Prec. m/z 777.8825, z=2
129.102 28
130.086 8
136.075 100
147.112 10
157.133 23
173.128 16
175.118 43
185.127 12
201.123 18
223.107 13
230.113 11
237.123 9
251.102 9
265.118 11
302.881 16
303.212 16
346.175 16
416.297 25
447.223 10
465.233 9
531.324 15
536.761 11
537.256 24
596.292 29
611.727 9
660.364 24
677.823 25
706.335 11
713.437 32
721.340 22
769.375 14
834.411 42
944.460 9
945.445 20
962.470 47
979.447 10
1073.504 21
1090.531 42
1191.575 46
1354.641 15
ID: no reliable match

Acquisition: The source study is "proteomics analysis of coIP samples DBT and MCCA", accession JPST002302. Material from Mus musculus was analysed. Sample conditions: genotype: wild type; treatment: anti-MCCA antibody pull-down. Peptides were generated by digestion with trypsin. Mass spectrometer: Q Exactive. Fragmentation method: HCD.